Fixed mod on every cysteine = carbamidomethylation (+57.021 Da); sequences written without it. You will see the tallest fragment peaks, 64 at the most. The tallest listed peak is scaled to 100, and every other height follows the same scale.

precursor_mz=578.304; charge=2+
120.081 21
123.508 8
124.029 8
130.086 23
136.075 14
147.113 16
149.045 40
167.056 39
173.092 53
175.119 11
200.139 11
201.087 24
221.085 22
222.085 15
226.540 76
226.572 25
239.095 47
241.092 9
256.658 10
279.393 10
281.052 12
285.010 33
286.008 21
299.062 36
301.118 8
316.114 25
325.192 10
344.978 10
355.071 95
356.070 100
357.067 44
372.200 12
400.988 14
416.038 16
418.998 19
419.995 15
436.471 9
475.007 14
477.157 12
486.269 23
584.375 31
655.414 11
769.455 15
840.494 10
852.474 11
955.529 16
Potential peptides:
1. AEDANAPINIK, 99%
Modifications: none | Molecular formula: C49H82N14O18 | Calculated monoisotopic mass: 1154.5932 Da | Bond coverage: 6 of 10 | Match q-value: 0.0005
Peak annotations: a2 at 173.092; y5 at 584.375; b3 at 316.114; b2 at 201.087; y1-NH3 at 130.086; y1 at 147.113; y9 at 955.529; y7 at 769.455; y6 at 655.414; y8 at 840.494

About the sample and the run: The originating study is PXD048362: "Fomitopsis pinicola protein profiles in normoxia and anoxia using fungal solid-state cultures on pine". Biological source: Fomitopsis pinicola. For digestion, trypsin was used. The data come from Orbitrap Exploris 480.